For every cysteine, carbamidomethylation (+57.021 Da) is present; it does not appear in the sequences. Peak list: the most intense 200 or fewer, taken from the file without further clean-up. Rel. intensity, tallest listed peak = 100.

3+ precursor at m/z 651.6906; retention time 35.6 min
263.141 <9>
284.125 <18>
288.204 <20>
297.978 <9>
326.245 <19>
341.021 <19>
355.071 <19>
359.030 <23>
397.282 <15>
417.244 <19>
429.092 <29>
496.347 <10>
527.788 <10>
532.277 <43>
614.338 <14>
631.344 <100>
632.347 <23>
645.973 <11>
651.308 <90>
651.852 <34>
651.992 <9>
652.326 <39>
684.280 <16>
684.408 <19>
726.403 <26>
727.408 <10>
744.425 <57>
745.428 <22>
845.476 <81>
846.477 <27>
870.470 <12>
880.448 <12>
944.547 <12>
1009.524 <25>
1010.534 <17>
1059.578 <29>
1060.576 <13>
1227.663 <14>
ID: ILVAVDDPADVTLVDELR (0.99)
Mods: none | Explained intensity: 63% | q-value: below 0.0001 | Species: Myxococcus xanthus | Precursor neutral mass: 1952.050 Da
Identified fragments:
mz,ion
288.20,y2 +LR
417.24,y3 +E
532.28,y4 +D
631.34,y5 +V
744.43,y6 +L
845.48,y7 +T
944.55,y8 +V
1059.58,y9 +D
1227.66,y11 +PA
614.34,y11(2+)
326.25,b3 +ILV
397.28,b4 +A
496.35,b5 +V
726.40,b7 +DD
1009.52,b10 +PAD
284.13,DPA internal
632.35,y5 13C
727.41,b7 13C
745.43,y6 13C
846.48,y7 13C
1010.53,b10 13C
1060.58,y9 13C

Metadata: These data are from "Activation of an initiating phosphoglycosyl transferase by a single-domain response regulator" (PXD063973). The sample was taken from Myxococcus xanthus DK 1622. Experimental condition: strain: DK1622 background; material: cells. Protein cleavage by trypsin. Instrument: Orbitrap Exploris 480; fragmentation: HCD.